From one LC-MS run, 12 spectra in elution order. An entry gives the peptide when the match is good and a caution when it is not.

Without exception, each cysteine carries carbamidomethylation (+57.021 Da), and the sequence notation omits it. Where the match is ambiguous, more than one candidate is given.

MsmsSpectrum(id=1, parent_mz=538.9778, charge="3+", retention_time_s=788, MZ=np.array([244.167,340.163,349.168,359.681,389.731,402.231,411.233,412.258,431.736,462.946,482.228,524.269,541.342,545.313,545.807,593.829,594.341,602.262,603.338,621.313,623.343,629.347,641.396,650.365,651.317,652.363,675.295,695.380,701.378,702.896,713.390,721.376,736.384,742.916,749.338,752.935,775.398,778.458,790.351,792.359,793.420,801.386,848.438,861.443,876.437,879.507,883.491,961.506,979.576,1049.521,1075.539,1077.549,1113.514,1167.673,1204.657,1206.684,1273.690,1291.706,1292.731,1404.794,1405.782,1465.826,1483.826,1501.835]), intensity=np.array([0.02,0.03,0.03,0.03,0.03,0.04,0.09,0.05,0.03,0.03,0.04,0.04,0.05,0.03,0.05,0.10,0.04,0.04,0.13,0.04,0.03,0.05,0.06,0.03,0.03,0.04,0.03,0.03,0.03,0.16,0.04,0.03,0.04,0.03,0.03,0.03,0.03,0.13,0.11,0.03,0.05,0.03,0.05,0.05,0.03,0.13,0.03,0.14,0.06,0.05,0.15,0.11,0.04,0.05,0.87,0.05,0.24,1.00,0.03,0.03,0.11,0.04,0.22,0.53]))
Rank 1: IPLSPEVTHTKPAPK, probability 0.99
Interpreted peaks:
244.167	y2
340.163	internal-THT
389.731	y7++
412.258	y4
431.736	y8-NH3++
524.269	internal-PLSPE
545.313	y10-H2O++
545.807	y10-NH3++
593.829	b11-NH3++
623.343	internal-PLSPEV
641.396	y6
702.896	y13++
742.916	y14-NH3++
778.458	y7
879.507	y8
1204.657	y11
1273.690	y12-H2O
1291.706	y12
1404.794	y13
1483.826	y14-H2O
1501.835	y14

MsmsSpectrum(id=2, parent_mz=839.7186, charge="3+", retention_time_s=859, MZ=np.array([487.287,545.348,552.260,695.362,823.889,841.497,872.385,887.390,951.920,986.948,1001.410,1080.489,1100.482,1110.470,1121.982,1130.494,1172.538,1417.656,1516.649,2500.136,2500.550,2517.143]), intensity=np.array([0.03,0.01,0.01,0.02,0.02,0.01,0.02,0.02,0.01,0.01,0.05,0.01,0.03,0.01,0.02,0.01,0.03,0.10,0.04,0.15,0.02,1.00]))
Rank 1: EKTKEEYGHSEVVEYYCNPR, probability 0.90
Interpreted peaks:
487.287	b4
1001.410	y7
1100.482	y8
1121.982	y18-NH3++
1130.494	y18++
1417.656	b12
2517.143	precursor

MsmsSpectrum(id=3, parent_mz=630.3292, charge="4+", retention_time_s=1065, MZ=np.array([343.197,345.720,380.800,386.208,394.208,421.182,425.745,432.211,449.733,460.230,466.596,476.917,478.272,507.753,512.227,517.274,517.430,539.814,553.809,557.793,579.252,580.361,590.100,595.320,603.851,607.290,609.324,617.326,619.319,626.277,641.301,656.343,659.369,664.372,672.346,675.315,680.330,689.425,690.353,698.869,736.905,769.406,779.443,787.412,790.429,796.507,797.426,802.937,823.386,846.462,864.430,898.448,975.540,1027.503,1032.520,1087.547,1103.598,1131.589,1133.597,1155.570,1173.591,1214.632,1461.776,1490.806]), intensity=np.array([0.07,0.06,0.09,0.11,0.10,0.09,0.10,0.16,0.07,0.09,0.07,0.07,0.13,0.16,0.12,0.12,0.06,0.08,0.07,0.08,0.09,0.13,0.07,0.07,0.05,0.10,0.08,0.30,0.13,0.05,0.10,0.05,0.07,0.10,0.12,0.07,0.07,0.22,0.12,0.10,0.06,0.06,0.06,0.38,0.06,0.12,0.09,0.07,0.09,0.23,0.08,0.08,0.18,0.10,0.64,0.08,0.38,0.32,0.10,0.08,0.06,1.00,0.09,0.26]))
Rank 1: AVRVPGHEEGVTISGLEPDHKYK, probability 0.90
Interpreted peaks:
394.208	y6++
421.182	internal-PGHE
507.753	b10-H2O++
557.793	b11-NH3++
580.361	b6
641.301	internal-PDHKY
672.346	y5-H2O
690.353	y5
769.406	y6-H2O
787.412	y6
846.462	b8
898.448	y7-H2O
1032.520	b10
1087.547	y20-H2O++
1103.598	a11
1131.589	b11
1155.570	y10-H2O
1173.591	y10
1214.632	b12-H2O

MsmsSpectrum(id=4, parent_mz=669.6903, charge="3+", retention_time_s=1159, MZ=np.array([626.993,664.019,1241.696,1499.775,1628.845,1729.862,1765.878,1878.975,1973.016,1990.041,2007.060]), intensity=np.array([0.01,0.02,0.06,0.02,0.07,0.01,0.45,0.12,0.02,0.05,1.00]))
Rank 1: KIHEEEVRELQEQLAR, probability 0.90
Interpreted peaks:
626.993	y15+++
664.019	precursor-NH3+++
1241.696	y10
1499.775	y12
1628.845	y13
1765.878	y14
1878.975	y15
2007.060	precursor

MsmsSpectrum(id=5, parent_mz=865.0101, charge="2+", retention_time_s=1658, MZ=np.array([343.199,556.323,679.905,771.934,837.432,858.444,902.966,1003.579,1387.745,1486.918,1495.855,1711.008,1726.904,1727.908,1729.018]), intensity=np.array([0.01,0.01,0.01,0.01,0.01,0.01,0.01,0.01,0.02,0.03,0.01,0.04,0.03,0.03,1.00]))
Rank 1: ELKELIQKELTIGSK, probability 0.90
Interpreted peaks:
556.323	b9++
679.905	y12++
1003.579	y9
1495.855	b13
1729.018	precursor

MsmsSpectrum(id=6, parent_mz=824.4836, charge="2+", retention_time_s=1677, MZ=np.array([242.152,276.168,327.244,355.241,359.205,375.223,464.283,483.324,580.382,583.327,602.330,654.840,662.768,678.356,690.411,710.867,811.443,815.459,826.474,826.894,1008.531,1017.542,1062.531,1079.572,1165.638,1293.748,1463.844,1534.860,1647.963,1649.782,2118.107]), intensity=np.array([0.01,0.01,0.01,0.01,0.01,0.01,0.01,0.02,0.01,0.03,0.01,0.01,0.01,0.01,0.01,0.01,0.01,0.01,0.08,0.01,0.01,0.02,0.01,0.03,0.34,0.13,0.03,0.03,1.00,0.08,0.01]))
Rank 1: LAGLKPGTVYFVQVR, probability 0.99
Interpreted peaks:
242.152	b3
355.241	b4
483.324	b5
580.382	b6
583.327	y10++
811.443	y6
1165.638	y10
1293.748	y11
1463.844	y13
1534.860	y14
1647.963	precursor

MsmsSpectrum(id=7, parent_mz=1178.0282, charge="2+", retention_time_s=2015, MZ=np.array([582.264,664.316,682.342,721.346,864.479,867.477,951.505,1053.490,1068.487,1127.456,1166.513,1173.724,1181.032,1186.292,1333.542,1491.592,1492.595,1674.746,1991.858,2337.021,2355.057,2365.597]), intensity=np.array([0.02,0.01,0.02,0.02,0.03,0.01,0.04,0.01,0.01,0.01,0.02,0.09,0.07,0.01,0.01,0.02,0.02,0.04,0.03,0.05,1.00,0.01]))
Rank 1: SYLSMVGSCCTSASPTVCFLK, probability 0.90
Interpreted peaks:
582.264	b5
864.479	y7
951.505	y8
1127.456	b10-H2O
1333.542	b12
1491.592	b14
1492.595	b14 M+1
1674.746	y15
1991.858	y18
2355.057	precursor

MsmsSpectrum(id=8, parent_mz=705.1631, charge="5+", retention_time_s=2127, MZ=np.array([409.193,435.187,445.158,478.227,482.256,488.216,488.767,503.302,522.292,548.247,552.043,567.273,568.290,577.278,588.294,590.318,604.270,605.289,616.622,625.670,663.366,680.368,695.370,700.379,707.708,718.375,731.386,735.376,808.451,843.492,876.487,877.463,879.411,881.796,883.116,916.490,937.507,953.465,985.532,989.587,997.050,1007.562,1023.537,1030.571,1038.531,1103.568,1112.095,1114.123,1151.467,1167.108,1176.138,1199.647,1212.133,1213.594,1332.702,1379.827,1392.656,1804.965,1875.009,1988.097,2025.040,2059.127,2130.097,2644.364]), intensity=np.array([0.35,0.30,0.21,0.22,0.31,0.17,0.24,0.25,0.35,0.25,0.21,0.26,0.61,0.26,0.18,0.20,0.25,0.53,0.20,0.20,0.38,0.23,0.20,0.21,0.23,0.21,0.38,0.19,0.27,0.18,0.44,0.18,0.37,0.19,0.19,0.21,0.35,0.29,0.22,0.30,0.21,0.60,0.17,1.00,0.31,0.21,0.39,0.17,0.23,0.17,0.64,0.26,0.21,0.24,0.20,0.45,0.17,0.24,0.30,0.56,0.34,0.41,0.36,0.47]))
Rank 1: VFTSSTISGGYAEYALAADHTVYKLPEKLDFK, probability 0.60
Interpreted peaks:
435.187	internal-AEYA
522.292	y4
605.289	b6-H2O
625.670	y16+++
663.366	y17+++
718.375	b7-H2O
876.487	y7
985.532	y17-H2O++
1038.531	b29+++
1167.108	y20-H2O++
1176.138	y20++
1875.009	y16
1988.097	y17
2059.127	y18

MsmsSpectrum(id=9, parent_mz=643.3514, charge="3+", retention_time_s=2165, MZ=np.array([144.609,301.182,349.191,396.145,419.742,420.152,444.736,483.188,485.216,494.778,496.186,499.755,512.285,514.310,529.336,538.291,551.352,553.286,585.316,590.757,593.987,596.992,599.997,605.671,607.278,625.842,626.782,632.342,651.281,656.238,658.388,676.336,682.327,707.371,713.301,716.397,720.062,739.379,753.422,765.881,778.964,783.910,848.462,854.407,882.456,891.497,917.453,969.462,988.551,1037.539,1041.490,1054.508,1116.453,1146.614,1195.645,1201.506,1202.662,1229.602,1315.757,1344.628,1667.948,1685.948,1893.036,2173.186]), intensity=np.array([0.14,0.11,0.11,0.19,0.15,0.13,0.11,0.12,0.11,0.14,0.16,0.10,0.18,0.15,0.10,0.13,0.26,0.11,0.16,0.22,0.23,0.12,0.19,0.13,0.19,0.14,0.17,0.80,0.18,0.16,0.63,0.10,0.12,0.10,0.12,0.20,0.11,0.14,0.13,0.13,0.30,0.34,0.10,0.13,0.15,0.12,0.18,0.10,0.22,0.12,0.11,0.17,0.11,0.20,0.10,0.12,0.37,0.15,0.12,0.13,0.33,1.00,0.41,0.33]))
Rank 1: NQEQLLTLASILREDGK, probability 0.90
Interpreted peaks:
483.188	b4-NH3
494.778	y9++
658.388	y12++
778.964	y14++
882.456	b16-H2O++
988.551	y9
1202.662	y11
1315.757	y12
1667.948	y15-H2O
1685.948	y15

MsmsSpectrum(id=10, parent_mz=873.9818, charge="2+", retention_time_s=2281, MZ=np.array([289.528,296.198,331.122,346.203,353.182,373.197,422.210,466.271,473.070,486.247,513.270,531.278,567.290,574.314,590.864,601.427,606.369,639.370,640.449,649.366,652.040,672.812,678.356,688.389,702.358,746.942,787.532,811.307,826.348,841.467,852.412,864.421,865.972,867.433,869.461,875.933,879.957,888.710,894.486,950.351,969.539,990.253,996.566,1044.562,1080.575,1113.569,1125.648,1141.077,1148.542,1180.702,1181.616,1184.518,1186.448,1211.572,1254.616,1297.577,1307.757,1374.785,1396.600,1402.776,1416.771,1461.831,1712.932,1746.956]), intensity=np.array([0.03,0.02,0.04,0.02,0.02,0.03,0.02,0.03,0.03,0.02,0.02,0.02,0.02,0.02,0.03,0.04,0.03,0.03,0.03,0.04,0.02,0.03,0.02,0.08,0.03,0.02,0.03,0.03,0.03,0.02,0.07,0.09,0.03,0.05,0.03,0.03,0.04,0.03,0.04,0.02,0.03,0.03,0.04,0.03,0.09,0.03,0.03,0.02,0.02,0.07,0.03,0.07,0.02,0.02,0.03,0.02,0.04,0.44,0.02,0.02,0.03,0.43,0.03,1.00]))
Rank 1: WVSPPALKDFLFQAK, probability 0.99
Interpreted peaks:
346.203	y3
353.182	internal-SPPA
567.290	b5
606.369	y5
639.370	y11++
996.566	y8
1180.702	y10
1374.785	y12
1461.831	y13

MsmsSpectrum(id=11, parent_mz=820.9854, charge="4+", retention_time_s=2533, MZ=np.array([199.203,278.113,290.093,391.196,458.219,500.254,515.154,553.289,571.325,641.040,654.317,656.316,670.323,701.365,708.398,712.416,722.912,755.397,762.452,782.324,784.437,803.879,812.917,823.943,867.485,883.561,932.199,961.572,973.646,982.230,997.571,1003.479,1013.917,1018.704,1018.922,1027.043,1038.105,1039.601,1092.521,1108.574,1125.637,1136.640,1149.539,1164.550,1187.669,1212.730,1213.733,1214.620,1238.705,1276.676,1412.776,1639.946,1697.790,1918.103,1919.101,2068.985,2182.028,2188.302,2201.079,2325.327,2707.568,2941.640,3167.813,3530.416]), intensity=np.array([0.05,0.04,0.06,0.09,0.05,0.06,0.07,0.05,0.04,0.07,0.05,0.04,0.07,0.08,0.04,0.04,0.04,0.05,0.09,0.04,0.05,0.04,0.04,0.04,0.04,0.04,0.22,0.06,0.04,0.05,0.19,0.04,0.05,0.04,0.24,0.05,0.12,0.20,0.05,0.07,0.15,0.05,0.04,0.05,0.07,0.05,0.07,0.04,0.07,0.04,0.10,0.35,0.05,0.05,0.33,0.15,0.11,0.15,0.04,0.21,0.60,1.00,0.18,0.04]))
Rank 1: LLLFSPSVVHLGVPLSVGVQLQDVPRGQVVK, probability 0.90
Interpreted peaks:
932.199	y27+++
997.571	y9
1018.922	y29+++
1038.105	y20++
1125.637	y10
1212.730	y23++
1238.705	y11
1919.101	y18
2188.302	y21
2325.327	y22
2707.568	y26
2941.640	y28
3167.813	y30

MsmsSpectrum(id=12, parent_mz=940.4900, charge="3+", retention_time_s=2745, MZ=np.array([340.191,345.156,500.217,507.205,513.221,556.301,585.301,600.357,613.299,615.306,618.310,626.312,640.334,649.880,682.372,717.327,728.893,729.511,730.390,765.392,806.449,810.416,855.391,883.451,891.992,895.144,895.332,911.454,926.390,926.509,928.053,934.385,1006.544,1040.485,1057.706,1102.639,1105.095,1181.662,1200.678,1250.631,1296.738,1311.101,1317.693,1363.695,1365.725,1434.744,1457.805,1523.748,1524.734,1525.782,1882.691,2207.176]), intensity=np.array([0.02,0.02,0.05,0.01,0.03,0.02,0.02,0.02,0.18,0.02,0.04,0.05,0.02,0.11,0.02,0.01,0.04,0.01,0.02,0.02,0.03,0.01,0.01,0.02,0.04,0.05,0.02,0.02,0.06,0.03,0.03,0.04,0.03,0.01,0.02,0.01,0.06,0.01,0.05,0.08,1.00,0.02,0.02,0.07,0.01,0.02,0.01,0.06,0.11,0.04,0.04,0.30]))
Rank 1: WSPELPVCAPIICPPPSIPTFATLR, probability 0.90
Interpreted peaks:
340.191	internal-PEL
500.217	b4
600.357	y11++
613.299	b5
728.893	y13++
1040.485	b9
1102.639	y10
1181.662	y11-H2O
1250.631	b11
1296.738	y12
1363.695	b12
1523.748	b13
2207.176	y20

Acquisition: Organism(s): Homo sapiens. Leaflet tissue homogenised in T-PER with protease inhibitors, acetone precipitation, urea, DTT/iodoacetamide, trypsin digestion, C18 ZipTip desalting; nanoUHPLC C18 (Bruker Fifteen column), timsTOF Pro DDA-PASEF, positive mode. The protease used was trypsin.